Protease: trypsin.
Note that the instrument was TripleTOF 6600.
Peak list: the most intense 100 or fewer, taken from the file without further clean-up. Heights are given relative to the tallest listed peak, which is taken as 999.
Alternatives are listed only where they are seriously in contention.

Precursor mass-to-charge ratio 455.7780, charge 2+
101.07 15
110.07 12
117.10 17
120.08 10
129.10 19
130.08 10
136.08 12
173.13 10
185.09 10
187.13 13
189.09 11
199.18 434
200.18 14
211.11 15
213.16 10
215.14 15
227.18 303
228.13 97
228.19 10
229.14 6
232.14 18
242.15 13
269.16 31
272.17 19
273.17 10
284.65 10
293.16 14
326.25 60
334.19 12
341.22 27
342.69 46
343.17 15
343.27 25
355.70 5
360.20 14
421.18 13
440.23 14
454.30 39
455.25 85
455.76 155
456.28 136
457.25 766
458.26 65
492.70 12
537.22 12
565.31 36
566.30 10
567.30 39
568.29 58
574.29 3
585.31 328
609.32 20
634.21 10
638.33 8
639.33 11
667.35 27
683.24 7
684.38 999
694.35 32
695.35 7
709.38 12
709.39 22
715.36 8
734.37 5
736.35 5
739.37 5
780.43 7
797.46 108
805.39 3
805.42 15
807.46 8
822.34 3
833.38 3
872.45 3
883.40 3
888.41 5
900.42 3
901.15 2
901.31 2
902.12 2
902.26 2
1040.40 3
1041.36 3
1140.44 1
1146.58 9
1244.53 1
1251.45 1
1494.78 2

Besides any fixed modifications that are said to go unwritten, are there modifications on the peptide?
No modification to report.

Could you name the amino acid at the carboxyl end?
Residue: arginine (R).

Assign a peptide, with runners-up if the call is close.
IIVQPQGR (98%)

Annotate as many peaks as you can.
232.14 is y2 | 360.20 is y3 | 585.31 is y5 | 293.16 is y5(2+) | 684.38 is y6 | 342.69 is y6(2+) | 797.46 is y7 | 227.18 is b2 | 326.25 is b3 | 343.17 is y3-NH3 | 440.23 is y4-NH3 | 568.29 is y5-NH3 | 284.65 is y5-NH3(2+) | 667.35 is y6-NH3 | 334.19 is y6-NH3(2+) | 780.43 is y7-NH3 | 199.18 is a2 | 213.16 is int(IV) | 228.13 is int(VQ) | 341.22 is int(IVQ) | 101.07 is imm(Q) | 229.14 is int(VQ) 13C

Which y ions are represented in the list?
y2, y3, y5, y6 and y7.